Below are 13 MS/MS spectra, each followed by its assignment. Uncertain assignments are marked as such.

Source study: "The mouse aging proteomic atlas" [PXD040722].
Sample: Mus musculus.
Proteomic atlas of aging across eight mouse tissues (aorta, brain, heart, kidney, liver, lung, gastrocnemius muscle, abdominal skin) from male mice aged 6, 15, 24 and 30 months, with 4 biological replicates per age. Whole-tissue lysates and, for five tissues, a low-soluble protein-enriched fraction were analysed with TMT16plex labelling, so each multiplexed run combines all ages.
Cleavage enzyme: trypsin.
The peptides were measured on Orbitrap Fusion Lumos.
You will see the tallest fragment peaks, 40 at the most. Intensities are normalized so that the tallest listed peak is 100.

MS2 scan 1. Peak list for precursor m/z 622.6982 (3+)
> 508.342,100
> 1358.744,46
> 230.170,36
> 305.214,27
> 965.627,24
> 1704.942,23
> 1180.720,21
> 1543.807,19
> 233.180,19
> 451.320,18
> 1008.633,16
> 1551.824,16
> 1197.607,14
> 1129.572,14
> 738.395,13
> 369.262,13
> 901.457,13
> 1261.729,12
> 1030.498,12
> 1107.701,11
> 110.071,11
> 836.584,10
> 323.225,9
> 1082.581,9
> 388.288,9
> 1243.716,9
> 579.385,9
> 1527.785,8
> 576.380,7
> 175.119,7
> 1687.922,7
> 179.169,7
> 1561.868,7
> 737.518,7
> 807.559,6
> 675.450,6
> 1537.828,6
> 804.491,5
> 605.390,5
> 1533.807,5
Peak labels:
451.32: y(1)
508.34: y(2)
738.40: y(4)
901.46: y(5)
1030.50: y(6)
1129.57: y(7)
737.52: b(1)
369.26: b(1)++
836.58: b(2)
965.63: b(3)
1243.72: b(5)
1358.74: b(6)
305.21: intact tag
Hits: {"[+304.2071]-K[+304.2071]VEYDN[+0.9840]GK[+304.2071]": "99%"}
Matched intensity: 50%
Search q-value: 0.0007

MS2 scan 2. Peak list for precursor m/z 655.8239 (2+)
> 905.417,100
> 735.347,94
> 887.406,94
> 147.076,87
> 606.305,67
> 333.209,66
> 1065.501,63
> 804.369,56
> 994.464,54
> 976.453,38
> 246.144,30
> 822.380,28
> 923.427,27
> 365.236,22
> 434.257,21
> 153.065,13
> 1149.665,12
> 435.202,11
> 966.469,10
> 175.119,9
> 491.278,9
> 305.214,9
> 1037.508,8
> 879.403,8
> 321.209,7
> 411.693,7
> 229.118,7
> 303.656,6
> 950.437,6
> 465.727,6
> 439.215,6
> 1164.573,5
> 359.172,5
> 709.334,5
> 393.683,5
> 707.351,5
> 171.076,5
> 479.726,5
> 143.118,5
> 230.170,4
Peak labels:
147.08: y(1)
246.14: y(2)
434.26: b(1)
491.28: b(2)
606.31: b(3)
735.35: b(4)
822.38: b(5)
923.43: b(6)
994.46: b(7)
1065.50: b(8)
1164.57: b(9)
229.12: y(2)-NH3
804.37: b(5)-H2O
905.42: b(6)-H2O
976.45: b(7)-H2O
707.35: a(4)
966.47: a(7)
1037.51: a(8)
305.21: intact tag
Hits: {"[+304.2071]-EGDESTAAVQ": "99%"}
Matched intensity: 70%
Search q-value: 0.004

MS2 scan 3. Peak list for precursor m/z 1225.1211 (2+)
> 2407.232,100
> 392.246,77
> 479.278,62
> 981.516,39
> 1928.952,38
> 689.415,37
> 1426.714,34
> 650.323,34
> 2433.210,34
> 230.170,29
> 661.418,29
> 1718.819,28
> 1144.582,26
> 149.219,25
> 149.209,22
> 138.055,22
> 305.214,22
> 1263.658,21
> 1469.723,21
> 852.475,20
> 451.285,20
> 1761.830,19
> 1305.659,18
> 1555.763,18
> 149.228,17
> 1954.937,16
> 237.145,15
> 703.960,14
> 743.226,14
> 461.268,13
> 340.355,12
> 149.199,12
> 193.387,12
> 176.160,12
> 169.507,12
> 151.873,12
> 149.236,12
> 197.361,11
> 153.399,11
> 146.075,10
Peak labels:
650.32: y(5)
1305.66: y(10)
392.25: b(1)
479.28: b(2)
689.42: b(4)
852.48: b(5)
981.52: b(6)
1144.58: b(7)
461.27: b(2)-H2O
451.29: a(2)
661.42: a(4)
305.21: intact tag
Hits: {"[+304.2071]-SSPLYEYIQ[+0.9840]EQRSQYRP": "40%", "[+304.2071]-SSPLYEYIQEQ[+0.9840]RSQYRP": "40%"}

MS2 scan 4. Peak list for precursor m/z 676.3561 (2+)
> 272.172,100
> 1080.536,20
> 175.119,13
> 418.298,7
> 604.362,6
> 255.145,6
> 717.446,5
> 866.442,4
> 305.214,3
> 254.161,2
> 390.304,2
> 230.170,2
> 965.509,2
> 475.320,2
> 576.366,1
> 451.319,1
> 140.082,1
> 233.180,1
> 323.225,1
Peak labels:
175.12: y(1)
272.17: y(2)
418.30: b(1)
475.32: b(2)
604.36: b(3)
717.45: b(4)
866.44: b(5)
965.51: b(6)
1080.54: b(7)
254.16: y(2)-H2O
255.15: y(2)-NH3
390.30: a(1)
576.37: a(3)
305.21: intact tag
Hits: {"[+304.2071]-LGELC[+45.9877]VDPR": "90%"}

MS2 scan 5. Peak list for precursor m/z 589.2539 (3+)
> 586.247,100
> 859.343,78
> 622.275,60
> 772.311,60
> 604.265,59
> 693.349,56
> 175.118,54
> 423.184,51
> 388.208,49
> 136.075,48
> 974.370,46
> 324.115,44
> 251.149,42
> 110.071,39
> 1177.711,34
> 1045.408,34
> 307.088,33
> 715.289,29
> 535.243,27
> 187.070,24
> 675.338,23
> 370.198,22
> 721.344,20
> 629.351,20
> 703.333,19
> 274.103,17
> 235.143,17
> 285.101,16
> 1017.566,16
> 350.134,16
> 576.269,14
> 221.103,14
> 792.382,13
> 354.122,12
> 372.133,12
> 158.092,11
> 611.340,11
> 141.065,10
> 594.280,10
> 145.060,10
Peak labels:
175.12: y(1)
324.12: y(2)
423.18: y(3)
586.25: y(4)
715.29: y(5)
772.31: y(6)
859.34: y(7)
974.37: y(8)
1045.41: y(9)
251.15: b(2)
388.21: b(3)
535.24: b(4)
622.28: b(5)
721.34: b(6)
792.38: b(7)
158.09: y(1)-NH3
307.09: y(2)-NH3
370.20: b(3)-H2O
604.27: b(5)-H2O
703.33: b(6)-H2O
594.28: a(5)
693.35: a(6)
145.06: SG internal
187.07: AD internal
274.10: ADS internal
285.10: HM[+15.9949] internal
350.13: GEY internal
354.12: HM[+15.9949]S-H2O internal
372.13: HM[+15.9949]S internal
110.07: immonium H
136.08: immonium Y
Hits: {"LHHM[+15.9949]SVADSGEYVC[+45.9877]R": "90%"}

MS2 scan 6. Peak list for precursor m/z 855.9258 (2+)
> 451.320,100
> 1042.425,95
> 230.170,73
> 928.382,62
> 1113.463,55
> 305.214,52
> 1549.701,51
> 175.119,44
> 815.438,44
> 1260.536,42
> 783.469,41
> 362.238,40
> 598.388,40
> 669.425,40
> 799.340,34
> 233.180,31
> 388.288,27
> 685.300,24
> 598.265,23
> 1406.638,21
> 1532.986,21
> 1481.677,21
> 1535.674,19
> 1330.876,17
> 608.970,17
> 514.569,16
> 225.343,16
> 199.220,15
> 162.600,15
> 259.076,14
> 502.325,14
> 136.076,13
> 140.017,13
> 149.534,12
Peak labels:
451.32: y(1)
598.39: y(2)
669.43: y(3)
783.47: y(4)
362.24: b(1)
598.27: b(3)
685.30: b(4)
799.34: b(5)
928.38: b(6)
1042.43: b(7)
1113.46: b(8)
1260.54: b(9)
305.21: intact tag
Hits: {"[+304.2071]-GSC[+45.9877]SNENAFK[+304.2071]": "90%"}

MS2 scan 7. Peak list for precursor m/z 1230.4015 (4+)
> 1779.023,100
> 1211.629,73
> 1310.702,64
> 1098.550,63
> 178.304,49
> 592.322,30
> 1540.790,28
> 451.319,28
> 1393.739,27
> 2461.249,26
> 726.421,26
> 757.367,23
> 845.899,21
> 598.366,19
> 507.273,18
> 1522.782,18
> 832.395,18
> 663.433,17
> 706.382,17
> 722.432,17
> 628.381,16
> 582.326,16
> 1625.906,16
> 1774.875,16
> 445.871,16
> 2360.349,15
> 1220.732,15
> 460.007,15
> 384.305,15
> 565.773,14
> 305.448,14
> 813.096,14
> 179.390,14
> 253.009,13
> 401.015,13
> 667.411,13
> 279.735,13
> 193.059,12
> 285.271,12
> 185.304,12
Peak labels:
451.32: y(1)
722.43: y(4)
1779.02: y(11)
2360.35: y(17)
598.37: b(3)
726.42: b(4)
1098.55: b(8)
1211.63: b(9)
1310.70: b(10)
706.38: b(11)++
1540.79: b(12)
1393.74: b(11)-H2O
1522.78: b(12)-H2O
582.33: PLSQGV internal
Hits: {"[+304.2071]-VGHQEGEGLVTEC[+45.9877]LPSN[+0.9840]GTSVLPLSQGVPQNDGLK[+304.2071]GDVK[+304.2071]": "80%", "[+304.2071]-VGHQEGEGLVTEC[+45.9877]LPSNGTSVLPLSQGVPQNDGLK[+304.2071]GDVK[+304.2071] selected as M+1": "5%"}

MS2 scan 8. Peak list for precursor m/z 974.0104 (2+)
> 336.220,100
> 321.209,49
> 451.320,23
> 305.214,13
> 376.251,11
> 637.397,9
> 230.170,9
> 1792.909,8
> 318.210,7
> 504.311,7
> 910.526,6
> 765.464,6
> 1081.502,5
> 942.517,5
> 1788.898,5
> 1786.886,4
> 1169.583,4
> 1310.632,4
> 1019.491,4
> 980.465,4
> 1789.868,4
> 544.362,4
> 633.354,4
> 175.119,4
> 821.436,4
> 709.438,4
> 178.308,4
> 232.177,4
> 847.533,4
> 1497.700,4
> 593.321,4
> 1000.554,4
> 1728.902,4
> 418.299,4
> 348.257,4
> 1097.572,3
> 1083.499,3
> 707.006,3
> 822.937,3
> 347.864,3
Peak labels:
451.32: y(1)
637.40: y(2)
765.46: y(4)
593.32: y(7)++
376.25: b(1)
504.31: b(2)
633.35: b(3)
980.47: b(5)
1081.50: b(6)
1310.63: b(9)
348.26: a(1)
305.21: intact tag
Hits: {"[+304.2071]-AQEEW[+31.9898]TTGAWK[+304.2071]": "90%"}
Matched intensity: 26%
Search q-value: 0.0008

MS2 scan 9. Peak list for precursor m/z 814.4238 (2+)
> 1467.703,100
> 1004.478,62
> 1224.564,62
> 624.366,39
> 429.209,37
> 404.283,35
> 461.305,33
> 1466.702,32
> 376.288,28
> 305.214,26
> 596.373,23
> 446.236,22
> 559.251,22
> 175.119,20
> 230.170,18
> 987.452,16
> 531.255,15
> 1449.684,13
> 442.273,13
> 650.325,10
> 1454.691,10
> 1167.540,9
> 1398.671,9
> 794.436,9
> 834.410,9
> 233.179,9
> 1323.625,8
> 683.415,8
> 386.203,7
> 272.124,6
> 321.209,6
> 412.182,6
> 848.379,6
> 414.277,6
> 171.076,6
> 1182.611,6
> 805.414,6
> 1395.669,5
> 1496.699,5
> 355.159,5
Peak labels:
175.12: y(1)
446.24: y(4)
650.33: y(6)
834.41: y(8)
1004.48: y(10)
1167.54: y(11)
1224.56: y(12)
404.28: b(1)
461.31: b(2)
624.37: b(3)
794.44: b(5)
1182.61: b(9)
429.21: y(4)-NH3
987.45: y(10)-NH3
376.29: a(1)
596.37: a(3)
805.41: precursor-H2O++
171.08: P[+15.9949]G internal
272.12: P[+15.9949]GT internal
355.16: P[+15.9949]GPS internal
412.18: P[+15.9949]GPSG internal
559.25: P[+15.9949]GPSGF internal
305.21: intact tag
Hits: {"[+304.2071]-VGYP[+15.9949]GPSGFP[+15.9949]GTR": "75%"}

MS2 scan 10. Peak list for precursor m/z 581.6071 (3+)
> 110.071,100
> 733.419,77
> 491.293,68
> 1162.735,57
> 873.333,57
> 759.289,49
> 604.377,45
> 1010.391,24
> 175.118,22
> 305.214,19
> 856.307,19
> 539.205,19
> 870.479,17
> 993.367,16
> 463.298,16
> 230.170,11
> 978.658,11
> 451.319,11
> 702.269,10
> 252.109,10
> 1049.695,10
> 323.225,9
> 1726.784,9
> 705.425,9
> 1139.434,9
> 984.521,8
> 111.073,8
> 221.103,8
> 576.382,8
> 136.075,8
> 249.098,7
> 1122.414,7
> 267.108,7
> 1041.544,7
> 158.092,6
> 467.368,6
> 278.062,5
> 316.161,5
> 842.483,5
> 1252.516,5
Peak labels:
175.12: y(1)
539.21: y(4)
702.27: y(5)
759.29: y(6)
873.33: y(7)
1010.39: y(8)
1139.43: y(9)
1252.52: y(10)
491.29: b(1)
604.38: b(2)
733.42: b(3)
870.48: b(4)
984.52: b(5)
1041.54: b(6)
158.09: y(1)-NH3
856.31: y(7)-NH3
993.37: y(8)-NH3
1122.41: y(9)-NH3
463.30: a(1)
576.38: a(2)
705.43: a(3)
842.48: a(4)
249.10: EH-H2O internal
252.11: HN internal
267.11: EH internal
278.06: C[+45.9877]Q internal
110.07: immonium H
136.08: immonium Y
305.21: intact tag
111.07: immonium H isotope
Hits: {"[+304.2071]-WIEHNGYC[+45.9877]QSR": "90%"}

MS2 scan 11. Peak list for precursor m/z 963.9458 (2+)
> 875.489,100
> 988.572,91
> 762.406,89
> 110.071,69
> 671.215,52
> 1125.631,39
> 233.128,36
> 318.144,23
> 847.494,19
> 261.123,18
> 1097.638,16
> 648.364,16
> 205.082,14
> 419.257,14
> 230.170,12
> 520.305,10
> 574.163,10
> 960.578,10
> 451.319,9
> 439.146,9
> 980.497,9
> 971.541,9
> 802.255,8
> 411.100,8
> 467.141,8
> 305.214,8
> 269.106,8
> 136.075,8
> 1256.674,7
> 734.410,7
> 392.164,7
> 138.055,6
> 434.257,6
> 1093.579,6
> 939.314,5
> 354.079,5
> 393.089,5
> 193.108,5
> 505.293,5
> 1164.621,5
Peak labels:
205.08: y(2)
354.08: y(3)
411.10: y(4)
574.16: y(5)
671.22: y(6)
802.26: y(7)
939.31: y(8)
419.26: b(1)
520.31: b(2)
648.36: b(3)
762.41: b(4)
875.49: b(5)
988.57: b(6)
1125.63: b(7)
1256.67: b(8)
393.09: y(4)-H2O
971.54: b(6)-NH3
734.41: a(4)
847.49: a(5)
960.58: a(6)
1097.64: a(7)
233.13: PY-CO internal
261.12: PY internal
269.11: HM internal
318.14: PYG internal
392.16: MPY internal
467.14: PYGC[+45.9877] internal
110.07: immonium H
136.08: immonium Y
305.21: intact tag
Hits: {"[+304.2071]-NTQNLLHMPYGC[+45.9877]GE": "90%"}

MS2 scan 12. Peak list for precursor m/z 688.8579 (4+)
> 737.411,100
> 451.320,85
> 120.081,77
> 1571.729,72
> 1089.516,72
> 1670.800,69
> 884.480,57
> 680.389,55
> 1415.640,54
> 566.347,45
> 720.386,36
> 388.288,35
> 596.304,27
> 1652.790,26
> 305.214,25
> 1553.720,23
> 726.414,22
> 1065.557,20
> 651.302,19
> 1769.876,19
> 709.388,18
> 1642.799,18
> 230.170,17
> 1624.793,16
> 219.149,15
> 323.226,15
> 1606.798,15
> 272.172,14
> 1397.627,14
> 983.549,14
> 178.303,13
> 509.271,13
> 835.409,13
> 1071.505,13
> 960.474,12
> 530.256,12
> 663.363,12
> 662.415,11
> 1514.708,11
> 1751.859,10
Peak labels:
451.32: y(1)
566.35: y(2)
680.39: y(3)
737.41: y(4)
884.48: y(5)
983.55: y(6)
726.41: y(11)++
509.27: b(2)
596.30: b(3)
709.39: b(4)
1065.56: b(7)
1415.64: b(10)
1514.71: b(11)
1571.73: b(12)
1670.80: b(13)
1769.88: b(14)
663.36: y(3)-NH3
720.39: y(4)-NH3
1397.63: b(10)-H2O
1553.72: b(12)-H2O
1606.80: b(13)-CH4SO
1652.79: b(13)-H2O
1751.86: b(14)-H2O
1642.80: a(13)
120.08: immonium F
305.21: intact tag
Hits: {"[+304.2071]-GM[+15.9949]SLNLEPDNVGVVVFGNDK[+304.2071] plus an aluminium ion in place of three protons (+23.958 Da), site not determined": "90%"}

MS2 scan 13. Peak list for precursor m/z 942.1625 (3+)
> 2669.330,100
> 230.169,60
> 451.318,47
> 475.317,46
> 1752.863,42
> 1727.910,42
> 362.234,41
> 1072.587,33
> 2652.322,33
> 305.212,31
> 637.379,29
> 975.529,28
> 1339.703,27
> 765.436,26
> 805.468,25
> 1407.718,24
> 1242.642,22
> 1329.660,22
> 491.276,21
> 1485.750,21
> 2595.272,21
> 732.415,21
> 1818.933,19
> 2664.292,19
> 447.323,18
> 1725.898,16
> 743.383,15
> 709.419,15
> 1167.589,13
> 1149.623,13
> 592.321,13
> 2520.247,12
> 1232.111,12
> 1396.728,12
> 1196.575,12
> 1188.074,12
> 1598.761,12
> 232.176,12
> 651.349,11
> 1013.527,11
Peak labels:
451.32: y(1)
637.38: y(3)
805.47: y(5)
975.53: y(7)
1072.59: y(8)
1242.64: y(10)
1339.70: y(11)
1396.73: y(12)
1167.59: y(22)++
1232.11: y(23)++
362.23: b(1)
491.28: b(2)
592.32: b(3)
1329.66: b(11)
1485.75: b(13)
743.38: b(13)++
1752.86: b(16)
1013.53: b(8)-NH3
305.21: intact tag
Hits: {"[+304.2071]-GETGPAGRP[+15.9949]GEVGPP[+15.9949]GPP[+15.9949]GPAGEK[+304.2071]": "75%"}